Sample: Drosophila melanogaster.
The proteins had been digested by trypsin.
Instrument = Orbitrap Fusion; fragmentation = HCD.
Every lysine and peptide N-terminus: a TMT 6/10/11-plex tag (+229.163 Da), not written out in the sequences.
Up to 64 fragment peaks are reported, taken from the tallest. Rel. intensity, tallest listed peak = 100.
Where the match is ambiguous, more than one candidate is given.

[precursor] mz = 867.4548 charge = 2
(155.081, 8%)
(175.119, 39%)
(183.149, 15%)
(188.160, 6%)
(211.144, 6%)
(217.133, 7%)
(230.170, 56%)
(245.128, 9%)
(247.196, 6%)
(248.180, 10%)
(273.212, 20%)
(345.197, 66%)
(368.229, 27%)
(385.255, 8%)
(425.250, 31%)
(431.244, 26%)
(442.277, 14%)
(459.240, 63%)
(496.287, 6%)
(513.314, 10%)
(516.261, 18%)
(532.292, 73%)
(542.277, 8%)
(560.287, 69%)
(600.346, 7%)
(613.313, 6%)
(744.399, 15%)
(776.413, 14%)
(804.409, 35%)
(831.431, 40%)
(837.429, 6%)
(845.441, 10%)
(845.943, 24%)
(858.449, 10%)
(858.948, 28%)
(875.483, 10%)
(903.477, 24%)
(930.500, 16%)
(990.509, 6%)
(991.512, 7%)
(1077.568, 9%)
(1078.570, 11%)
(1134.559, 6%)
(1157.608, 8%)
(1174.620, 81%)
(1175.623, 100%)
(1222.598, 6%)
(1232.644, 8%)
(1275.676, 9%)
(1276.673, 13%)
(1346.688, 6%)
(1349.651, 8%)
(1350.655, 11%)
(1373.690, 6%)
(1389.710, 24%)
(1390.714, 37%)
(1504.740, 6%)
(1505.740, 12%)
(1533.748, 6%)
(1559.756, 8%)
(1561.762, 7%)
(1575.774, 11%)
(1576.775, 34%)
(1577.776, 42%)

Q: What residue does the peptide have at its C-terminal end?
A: Arginine [R].

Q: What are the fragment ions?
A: 175.119 [y1 +R]; 385.255 [y3 +PI]; 442.277 [y4 +G]; 513.314 [y5 +A]; 600.346 [y6 +S]; 744.399 [y8 +GS]; 831.431 [y9 +S]; 930.500 [y10 +V]; 1077.568 [y11 +F]; 1174.620 [y12 +P]; 1275.676 [y13 +T]; 1389.710 [y14 +N]; 345.197 [b1 +D]; 459.240 [b2 +N]; 560.287 [b3 +T]; 804.409 [b5 +PF]; 903.477 [b6 +V]; 990.509 [b7 +S]; 1134.559 [b9 +GS]; 1349.651 [b12 +SAG]; 368.229 [y3-NH3]; 425.250 [y4-NH3]; 496.287 [y5-NH3]; 542.277 [b3-H2O]; 431.244 [a2]; 532.292 [a3]; 776.413 [a5]; 875.483 [a6]; 858.449 [precursor-H2O++]; 858.948 [precursor-NH3++]; 155.081 [int(GP)]; 183.149 [int(PI-CO)]; 211.144 [int(PI)]; 217.133 [int(PF-CO)]; 245.128 [int(PF)]; 230.170 [cleaved tag]; 991.512 [b7 iso1]; 1078.570 [y11 iso1]; 1175.623 [y12 iso1]; 1276.673 [y13 iso1]; 1350.655 [b12 iso1]; 1390.714 [y14 iso1]

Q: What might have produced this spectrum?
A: DNTPFVSGSSAGPIR
Assignment confidence: 99%

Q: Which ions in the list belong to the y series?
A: y1, y3, y4, y5, y6, y8, y9, y10, y11, y12, y13 and y14.

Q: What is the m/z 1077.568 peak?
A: m/z 1077.568 represents y11, namely the last 11 residues (FVSGSSAGPIR), charge 1+.